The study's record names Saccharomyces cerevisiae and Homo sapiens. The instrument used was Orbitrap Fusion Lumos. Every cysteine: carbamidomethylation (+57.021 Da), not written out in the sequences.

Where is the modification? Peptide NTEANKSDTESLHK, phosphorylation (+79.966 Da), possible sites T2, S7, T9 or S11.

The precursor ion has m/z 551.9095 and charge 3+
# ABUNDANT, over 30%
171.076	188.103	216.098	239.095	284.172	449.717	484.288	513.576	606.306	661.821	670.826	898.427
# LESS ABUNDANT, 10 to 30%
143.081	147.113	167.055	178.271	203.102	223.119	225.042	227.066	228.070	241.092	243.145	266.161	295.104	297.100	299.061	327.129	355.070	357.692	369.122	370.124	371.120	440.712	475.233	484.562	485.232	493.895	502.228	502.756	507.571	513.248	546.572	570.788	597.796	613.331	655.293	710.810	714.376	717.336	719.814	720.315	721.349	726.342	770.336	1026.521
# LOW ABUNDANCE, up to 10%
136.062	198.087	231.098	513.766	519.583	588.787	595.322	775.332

The modification sits at S7, so the peptide is NTEANKS(ph)DTESLHK. Putting the modification on S7 matches y6^2 at 357.692 and y6 at 714.376; putting it on T9 does not. The site that agrees with y4 at 484.288, y5 at 613.331 and y6 at 714.376 is S7 and not S11. The signal assigned to b2 at 216.098, y11^2 at 655.293 and y12^2 at 719.814 is compatible with S7 and not with T2.

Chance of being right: 99%
Annotation:
- y1, 147.11
- a2, 188.10
- b2-H2O, 198.09
- int. TE-CO, 203.10
- b2, 216.10
- int. TE, 231.10
- int. NK, 243.15
- y2-H2O, 266.16
- y2, 284.17
- b3-H2O, 327.13
- y6^2, 357.69
- y8-H3PO4^2, 449.72
- y4, 484.29
- y9-H3PO4^2, 513.77
- y10-H3PO4^2, 570.79
- y5-H2O, 595.32
- y11-H3PO4^2, 606.31
- y5, 613.33
- y11^2, 655.29
- y12-H3PO4^2, 670.83
- y12-H2O^2, 710.81
- y6, 714.38
- y12^2, 719.81
- y12^2 iso1, 720.32
- y13-H3PO4^2, 721.35
- y13^2, 770.34
- y8-H3PO4, 898.43
- y9-H3PO4, 1026.52